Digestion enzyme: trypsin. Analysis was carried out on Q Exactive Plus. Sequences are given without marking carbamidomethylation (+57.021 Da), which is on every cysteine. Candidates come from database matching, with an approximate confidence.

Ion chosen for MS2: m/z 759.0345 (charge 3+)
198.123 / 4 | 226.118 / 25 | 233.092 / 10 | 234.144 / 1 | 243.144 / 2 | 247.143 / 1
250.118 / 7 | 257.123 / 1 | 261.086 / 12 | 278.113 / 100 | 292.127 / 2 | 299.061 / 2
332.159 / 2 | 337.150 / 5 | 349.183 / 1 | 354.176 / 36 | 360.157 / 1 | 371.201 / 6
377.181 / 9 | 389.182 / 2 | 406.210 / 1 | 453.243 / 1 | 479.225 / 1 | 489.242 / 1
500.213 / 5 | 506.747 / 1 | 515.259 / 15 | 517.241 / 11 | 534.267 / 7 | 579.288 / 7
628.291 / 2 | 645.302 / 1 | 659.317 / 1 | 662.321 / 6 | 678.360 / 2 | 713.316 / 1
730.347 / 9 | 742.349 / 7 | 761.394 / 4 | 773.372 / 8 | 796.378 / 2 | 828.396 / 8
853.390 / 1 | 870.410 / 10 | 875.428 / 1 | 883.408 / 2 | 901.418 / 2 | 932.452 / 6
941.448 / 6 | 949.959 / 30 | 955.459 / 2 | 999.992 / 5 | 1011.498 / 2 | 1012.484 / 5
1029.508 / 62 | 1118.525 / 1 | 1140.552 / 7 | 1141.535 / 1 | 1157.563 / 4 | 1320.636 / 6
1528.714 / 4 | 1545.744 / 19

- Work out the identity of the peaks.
  - 234.144: y(2)+
- 371.201: y(3)+
- 534.267: y(4)+
- 662.321: y(5)+
- 761.394: y(6)+
- 875.428: y(7)+
- 932.452: y(8)+
- 1029.508: y(9)+
- 515.259: y(9)++
- 1157.563: y(10)+
- 579.288: y(10)++
- 1320.636: y(11)+
- 1545.744: y(13)+
- 773.372: y(13)++
- 901.418: y(15)++
- 949.959: y(16)++
- 278.113: b(2)+
- 377.181: b(3)+
- 730.347: b(6)+
- 955.459: b(8)+
- 1118.525: b(9)+
- 354.176: y(3)-NH3+
- 517.241: y(4)-NH3+
- 645.302: y(5)-NH3+
- 1011.498: y(9)-H2O+
- 1012.484: y(9)-NH3+
- 506.747: y(9)-NH3++
- 1140.552: y(10)-NH3+
- 1528.714: y(13)-NH3+
- 828.396: y(14)-H2O++
- 941.448: y(16)-NH3++
- 261.086: b(2)-NH3+
- 360.157: b(3)-NH3+
- 713.316: b(6)-NH3+
- 250.118: a(2)+
- 349.183: a(3)+
- 198.123: int. PQ-CO
- 226.118: int. PQ
- 257.123: int. QQ
- 292.127: int. QY
- 389.182: int. PQY
- 453.243: int. VPQQ
- 659.317: int. PGNVQY
- 742.349: int. PQQPQY

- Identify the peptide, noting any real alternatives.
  {"YNVPQQPQYQPGNVQYHSK": "99%"}

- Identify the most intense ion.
  The signal at m/z 278.113 corresponds to b(2)+, namely the first 2 residues (YN), charge 1+.

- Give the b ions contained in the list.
  b2, b3, b6, b8 and b9.

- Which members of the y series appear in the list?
  y2, y3, y4, y5, y6, y7, y8, y9, y10, y11, y13, y15 and y16.